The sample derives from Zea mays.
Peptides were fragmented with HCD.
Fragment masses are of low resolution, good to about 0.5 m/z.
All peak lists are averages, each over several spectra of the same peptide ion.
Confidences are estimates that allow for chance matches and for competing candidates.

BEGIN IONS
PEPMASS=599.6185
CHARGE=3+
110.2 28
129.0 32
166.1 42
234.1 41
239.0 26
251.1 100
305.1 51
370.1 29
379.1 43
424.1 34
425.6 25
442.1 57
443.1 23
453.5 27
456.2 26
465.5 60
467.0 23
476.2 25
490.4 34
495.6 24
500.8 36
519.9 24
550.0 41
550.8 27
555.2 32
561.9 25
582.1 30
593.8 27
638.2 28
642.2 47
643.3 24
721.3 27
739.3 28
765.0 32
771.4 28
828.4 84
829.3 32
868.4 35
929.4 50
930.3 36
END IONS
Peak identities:
immonium H 110.2
y1-H2O 129.0
b2 251.1
y3 305.1
b7++ 370.1
b3 379.1
b8-H2O++ or y12+++ 425.6
y4 442.1
y4 13C 443.1
y9-H2O++ 456.2
y9++ 465.5
b9-H2O++ 476.2
y5 555.2
y16+++ 561.9
precursor-H2O+++ 593.8
b6 638.2
y6 642.2
y6 13C 643.3
b7-H2O 721.3
b7 739.3
y7 771.4
y8 828.4
y8 13C 829.3
b8 868.4
y9 929.4
y9 13C 930.3
Plausible peptides:
* IHQSGDTETGESIHTGK [99%]
Modified residues: none
Matched intensity: 70%
Bonds covered: 12 of 16